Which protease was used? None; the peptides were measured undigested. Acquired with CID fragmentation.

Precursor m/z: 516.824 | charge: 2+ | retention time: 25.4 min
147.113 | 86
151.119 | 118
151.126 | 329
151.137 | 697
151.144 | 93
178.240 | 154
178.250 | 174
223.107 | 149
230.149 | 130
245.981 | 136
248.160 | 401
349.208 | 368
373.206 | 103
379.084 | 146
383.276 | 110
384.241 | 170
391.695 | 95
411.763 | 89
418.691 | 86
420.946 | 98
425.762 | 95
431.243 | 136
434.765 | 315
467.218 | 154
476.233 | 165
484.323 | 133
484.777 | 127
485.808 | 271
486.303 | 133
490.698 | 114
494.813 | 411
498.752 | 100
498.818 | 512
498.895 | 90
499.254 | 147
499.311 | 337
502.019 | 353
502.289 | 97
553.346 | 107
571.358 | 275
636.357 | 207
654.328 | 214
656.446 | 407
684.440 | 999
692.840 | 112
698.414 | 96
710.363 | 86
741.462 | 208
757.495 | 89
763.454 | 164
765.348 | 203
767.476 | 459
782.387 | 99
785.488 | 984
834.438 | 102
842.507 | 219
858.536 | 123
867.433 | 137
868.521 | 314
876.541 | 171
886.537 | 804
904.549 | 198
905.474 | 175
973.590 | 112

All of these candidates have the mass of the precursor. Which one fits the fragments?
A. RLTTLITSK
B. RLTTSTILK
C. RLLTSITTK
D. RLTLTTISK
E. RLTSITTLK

Option C. Matched b and y fragment ions: 4 for A, 4 for B, 11 for C, 5 for D and 5 for E.

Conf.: very strong
Peak assignments:
147.11  y1
230.15  y2-H2O
248.16  y2
349.21  y3
383.28  b3
384.24  b7-H2O(2+)
434.77  b8-H2O(2+)
484.32  b4
553.35  b5-H2O
571.36  b5
656.45  a6
684.44  b6
757.50  a7
763.45  y7
767.48  b7-H2O
785.49  b7
858.54  y8-H2O
868.52  b8-H2O
876.54  y8
886.54  b8